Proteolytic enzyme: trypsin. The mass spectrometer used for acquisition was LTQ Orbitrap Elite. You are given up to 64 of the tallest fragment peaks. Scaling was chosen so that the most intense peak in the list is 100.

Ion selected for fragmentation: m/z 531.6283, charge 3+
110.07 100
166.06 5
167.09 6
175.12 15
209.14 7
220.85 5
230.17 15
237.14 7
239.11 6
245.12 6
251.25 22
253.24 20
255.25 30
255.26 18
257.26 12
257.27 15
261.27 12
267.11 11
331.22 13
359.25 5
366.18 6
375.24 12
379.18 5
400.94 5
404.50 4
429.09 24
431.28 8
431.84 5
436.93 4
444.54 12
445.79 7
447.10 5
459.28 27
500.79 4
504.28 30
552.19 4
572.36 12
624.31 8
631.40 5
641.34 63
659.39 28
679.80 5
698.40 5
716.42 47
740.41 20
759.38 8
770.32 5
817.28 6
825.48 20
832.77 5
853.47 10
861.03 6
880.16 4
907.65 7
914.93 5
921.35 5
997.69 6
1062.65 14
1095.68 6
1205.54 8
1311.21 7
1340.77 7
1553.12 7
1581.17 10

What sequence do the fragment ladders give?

The precursor at m/z 531.6283, charge 3+, has a neutral mass of 1591.863 Da.

The y series goes from the C-terminus, and its starting value is water plus a proton (19.018):
y1 175.12: +156.10 = R
y3 375.24: +200.12 = possibly L/I + S, or T + V
y4 504.28: +129.04 = E
y5 641.34: +137.06 = H
y6 740.41: +99.07 = V
What is left from the last y ion to MH+: 852.46 = a gap, not read here

b-ion series, N-terminus onward, starting at 1.007 (a proton):
b1 331.22: +330.21 = T with the terminal +229.16
b2 459.28: +128.06 = Q
b3 572.36: +113.08 = L/I
b4 659.39: +87.03 = S
b5 716.42: +57.03 = G
b6 853.47: +137.05 = H

From these steps alone: (tmt)-TQLSGHVHE[gap 200.12]R. Read L as L or I.

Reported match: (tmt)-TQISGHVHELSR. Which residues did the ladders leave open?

200.12: LS, 200.116 by calculation
Its calculated mass is 1591.863 Da, and the precursor gives 1591.863.

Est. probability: 99%
Assignments: 110.07 immonium H | 175.12 y1 | 209.14 int HV-CO | 230.17 cleaved tag | 237.14 int HV | 239.11 int HE-CO | 245.12 y2-NH3 | 267.11 int HE | 331.22 b1 | 366.18 int VHE | 375.24 y3 | 431.28 a2 | 459.28 b2 | 504.28 y4 | 572.36 b3 | 624.31 y5-NH3 | 631.40 a4 | 641.34 y5 | 659.39 b4 | 698.40 b5-H2O | 716.42 b5 | 740.41 y6 | 825.48 a6 | 853.47 b6